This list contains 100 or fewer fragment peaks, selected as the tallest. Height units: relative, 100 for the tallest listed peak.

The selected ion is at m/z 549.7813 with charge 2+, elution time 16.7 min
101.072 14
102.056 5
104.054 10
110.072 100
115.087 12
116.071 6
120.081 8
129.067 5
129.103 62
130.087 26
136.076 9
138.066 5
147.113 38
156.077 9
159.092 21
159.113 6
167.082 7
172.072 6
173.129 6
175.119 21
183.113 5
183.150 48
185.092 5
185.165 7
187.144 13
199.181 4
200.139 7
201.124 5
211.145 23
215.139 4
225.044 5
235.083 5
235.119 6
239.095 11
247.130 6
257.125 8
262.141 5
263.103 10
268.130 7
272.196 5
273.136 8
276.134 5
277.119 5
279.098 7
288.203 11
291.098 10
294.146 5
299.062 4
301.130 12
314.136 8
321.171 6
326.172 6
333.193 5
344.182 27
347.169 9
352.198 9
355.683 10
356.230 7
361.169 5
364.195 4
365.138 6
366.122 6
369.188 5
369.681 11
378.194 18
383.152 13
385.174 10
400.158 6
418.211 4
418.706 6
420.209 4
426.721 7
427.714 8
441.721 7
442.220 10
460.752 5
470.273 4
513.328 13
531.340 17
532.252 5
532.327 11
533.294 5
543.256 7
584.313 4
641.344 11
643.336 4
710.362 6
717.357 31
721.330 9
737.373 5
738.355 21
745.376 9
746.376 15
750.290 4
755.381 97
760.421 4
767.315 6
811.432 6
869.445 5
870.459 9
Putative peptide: KAGVNNGNPLD (99%)
Chemical formula: C45H75N15O17
Monoisotopic mass: 1097.5465 Da
Precursor mass error: +1.4 ppm
Share of listed intensity explained: 22%
Backbone bonds with an ion: 7 of 10
Protein's organism: Streptomyces avidinii
Residues whose order the peaks leave open: K1-A2, G3-V4, L10-D11
Annotated peaks:
- b2-NH3, 183.113
- b2, 200.139
- y2, 247.130
- b7^2, 321.171
- y3-H2O, 326.172
- y3, 344.182
- b4, 356.230
- b8-H2O^2, 369.188
- b8-NH3^2, 369.681
- b8^2, 378.194
- int NNGN, 400.158
- b9-NH3^2, 418.211
- b9^2, 426.721
- b5, 470.273
- b6, 584.313
- b7, 641.344
- b8-H2O, 737.373
- b8-NH3, 738.355
- b8, 755.381

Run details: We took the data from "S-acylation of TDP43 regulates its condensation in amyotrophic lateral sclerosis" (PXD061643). Source organism: Homo sapiens. Sample conditions: strain: SH-SY5Y; material: cells; genotype: TurboID-TDP43 wild type; extract: streptavidin pull-down. Proteins were proteolysed with trypsin. MS2 spectra: HCD, acquired on Q Exactive.